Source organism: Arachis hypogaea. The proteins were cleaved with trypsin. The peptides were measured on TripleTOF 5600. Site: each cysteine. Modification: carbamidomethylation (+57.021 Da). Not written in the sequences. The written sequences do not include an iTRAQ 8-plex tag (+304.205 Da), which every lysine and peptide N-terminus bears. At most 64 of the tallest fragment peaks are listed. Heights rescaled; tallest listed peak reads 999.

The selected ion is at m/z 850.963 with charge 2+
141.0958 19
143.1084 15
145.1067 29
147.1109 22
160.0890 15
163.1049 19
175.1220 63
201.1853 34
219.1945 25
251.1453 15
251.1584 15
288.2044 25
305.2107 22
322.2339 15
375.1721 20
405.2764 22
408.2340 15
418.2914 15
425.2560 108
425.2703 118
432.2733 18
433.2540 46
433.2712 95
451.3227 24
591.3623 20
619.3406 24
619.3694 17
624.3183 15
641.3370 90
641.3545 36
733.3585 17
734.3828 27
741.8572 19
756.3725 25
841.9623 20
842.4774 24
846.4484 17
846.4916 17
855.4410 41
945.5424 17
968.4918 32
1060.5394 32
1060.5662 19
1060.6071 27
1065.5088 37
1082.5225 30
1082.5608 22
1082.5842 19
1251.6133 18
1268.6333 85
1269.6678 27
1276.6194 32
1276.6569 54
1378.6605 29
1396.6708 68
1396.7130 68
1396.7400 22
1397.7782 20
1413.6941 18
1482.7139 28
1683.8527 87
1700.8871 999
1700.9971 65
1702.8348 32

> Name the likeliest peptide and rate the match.
QWNLVDTDHLR
Est. probability: 0.99

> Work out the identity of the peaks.
175.1220  y1
288.2044  y2
305.2107  tag ion
405.2764  a1
408.2340  y3-NH3
425.2560  y3
433.2712  b1
591.3623  a2
619.3406  b2
624.3183  y5-NH3
641.3370  y5
756.3725  y6
841.9623  parent-H2O 2+
846.4916  b4
855.4410  y7
945.5424  b5
1060.5662  b6
1082.5608  y9
1251.6133  y10-NH3
1268.6333  y10
1276.6569  b8
1396.6708  b9-NH3
1413.6941  b9